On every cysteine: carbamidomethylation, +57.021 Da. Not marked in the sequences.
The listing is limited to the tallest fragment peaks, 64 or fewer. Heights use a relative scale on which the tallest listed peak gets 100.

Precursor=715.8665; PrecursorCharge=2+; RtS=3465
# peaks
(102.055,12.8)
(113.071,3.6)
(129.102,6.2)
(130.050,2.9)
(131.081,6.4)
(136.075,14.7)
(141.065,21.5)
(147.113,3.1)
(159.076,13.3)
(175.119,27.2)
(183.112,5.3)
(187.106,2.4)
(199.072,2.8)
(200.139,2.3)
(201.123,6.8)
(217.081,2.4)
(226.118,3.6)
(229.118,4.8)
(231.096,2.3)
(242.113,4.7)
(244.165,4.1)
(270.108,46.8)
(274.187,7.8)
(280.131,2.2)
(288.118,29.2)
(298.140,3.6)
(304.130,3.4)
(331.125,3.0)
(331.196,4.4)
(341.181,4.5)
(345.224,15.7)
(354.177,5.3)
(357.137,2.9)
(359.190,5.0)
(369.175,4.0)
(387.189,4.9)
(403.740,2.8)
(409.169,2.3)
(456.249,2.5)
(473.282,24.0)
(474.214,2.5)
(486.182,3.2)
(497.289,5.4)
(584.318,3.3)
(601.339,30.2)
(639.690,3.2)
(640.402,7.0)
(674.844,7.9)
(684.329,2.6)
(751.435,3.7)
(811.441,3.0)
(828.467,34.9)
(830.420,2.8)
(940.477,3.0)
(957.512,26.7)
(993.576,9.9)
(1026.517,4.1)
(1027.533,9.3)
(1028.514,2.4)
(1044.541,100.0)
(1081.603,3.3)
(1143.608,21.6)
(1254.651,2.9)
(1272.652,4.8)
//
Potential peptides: {"GTQ(+0.98)VSENLQQAVR": "firm"}
Modified residues: deamidation on Q3; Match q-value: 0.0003; Species: Bacillus atrophaeus; Order not shown by the fragments: G1-T2, N7-L8
Peaks accounted for: y1 175.119 | y2 274.187 | y3 345.224 | y4 473.282 | y5 601.339 | y7 828.467 | y8 957.512 | y9 1044.541 | y10 1143.608 | y11 1272.652 | b2 159.076 | b3 288.118 | b4 387.189 | b5 474.214 | y5-NH3 584.318 | y7-NH3 811.441 | y8-NH3 940.477 | y11-H2O 1254.651 | b2-H2O 141.065 | b3-H2O 270.108 | b4-H2O 369.175 | a2 131.081 | a4 359.190 | internal VS 187.106 | internal SE-H2O 199.072 | internal Q(+0.98)V-CO 201.123 | internal SE 217.081 | internal Q(+0.98)V 229.118 | internal TQ(+0.98) 231.096 | internal SEN 331.125 | E immonium 102.055

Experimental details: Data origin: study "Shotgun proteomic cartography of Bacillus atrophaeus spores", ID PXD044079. The sample is from Bacillus atrophaeus ATCC 9372. Digestion was done with trypsin. These spectra were measured on Q Exactive HF.